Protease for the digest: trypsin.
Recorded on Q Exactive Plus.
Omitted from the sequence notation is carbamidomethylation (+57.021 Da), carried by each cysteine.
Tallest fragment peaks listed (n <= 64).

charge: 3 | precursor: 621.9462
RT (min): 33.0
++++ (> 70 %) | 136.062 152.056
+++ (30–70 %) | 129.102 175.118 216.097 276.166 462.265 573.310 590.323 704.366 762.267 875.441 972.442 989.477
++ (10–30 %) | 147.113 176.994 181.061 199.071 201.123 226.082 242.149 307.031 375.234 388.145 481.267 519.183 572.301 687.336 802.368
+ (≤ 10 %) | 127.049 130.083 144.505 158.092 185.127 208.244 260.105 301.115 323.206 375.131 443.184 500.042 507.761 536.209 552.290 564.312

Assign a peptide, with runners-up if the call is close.
SQGDMQDLNGNNQSVTR (confident)

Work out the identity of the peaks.
158.09 is y1-NH3+ | 175.12 is y1+ | 199.07 is b2-NH3+ | 201.12 is VT internal | 216.10 is b2+ | 260.11 is MQ internal | 276.17 is y2+ | 301.12 is QGD internal | 375.13 is DMQ internal | 375.23 is y3+ | 388.15 is b4+ | 462.27 is y4+ | 519.18 is b5+ | 590.32 is y5+ | 687.34 is y6-NH3+ | 704.37 is y6+ | 762.27 is b7+ | 972.44 is y9-NH3+ | 989.48 is y9+

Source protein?
Signal transducer and activator of transcription 3 (STAT3, P40763), residues 181 to 197.

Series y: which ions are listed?
y1, y2, y3, y4, y5, y6 and y9.